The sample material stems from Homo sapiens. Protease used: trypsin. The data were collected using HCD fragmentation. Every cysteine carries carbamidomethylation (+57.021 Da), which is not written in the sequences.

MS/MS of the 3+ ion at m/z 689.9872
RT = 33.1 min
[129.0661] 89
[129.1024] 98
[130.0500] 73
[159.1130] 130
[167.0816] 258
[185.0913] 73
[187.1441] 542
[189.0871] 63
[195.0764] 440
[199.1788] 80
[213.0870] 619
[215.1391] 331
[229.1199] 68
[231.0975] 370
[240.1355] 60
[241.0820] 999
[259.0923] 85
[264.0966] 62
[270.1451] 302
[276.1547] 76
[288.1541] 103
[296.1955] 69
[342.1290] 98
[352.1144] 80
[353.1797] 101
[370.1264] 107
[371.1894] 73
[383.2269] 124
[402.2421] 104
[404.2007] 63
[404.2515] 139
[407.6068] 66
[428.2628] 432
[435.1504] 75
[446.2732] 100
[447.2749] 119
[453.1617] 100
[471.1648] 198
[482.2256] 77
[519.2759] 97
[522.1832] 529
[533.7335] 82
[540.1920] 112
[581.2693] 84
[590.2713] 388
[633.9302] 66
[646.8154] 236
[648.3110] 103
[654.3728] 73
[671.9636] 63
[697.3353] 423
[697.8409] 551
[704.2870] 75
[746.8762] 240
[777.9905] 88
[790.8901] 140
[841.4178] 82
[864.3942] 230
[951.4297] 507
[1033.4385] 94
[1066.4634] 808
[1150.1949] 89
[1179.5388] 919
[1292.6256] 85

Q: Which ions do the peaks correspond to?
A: y2 +EK at 276.1547, y3 +K at 404.2515, y4 +D at 519.2759, y5 +E at 648.3110, y7 +SE at 864.3942, y8 +S at 951.4297, y9 +D at 1066.4634, y9^2 at 533.7335, y10 +L at 1179.5388, y10^2 at 590.2713, y11 +I at 1292.6256, y11^2 at 646.8154, y12^2 +T at 697.3353, y13^2 +V at 746.8762, b2 +EE at 259.0923, y1-18 at 129.1024, y10-18^2 at 581.2693, b2-18 at 241.0820, b3-18 at 370.1264, b4-18 at 471.1648, a2 at 231.0975, int(TI-28) at 187.1441, int(TS) at 189.0871, int(TI) at 215.1391, int(LD) at 229.1199, int(TSV-18) at 270.1451, int(TSV) at 288.1541, y12^2 13C at 697.8409

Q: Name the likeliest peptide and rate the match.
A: EEETSVTILDSSEEDKEK
Est. probability: 0.99

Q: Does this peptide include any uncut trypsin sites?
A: The enzyme failed to cut after K16, giving a count of 1.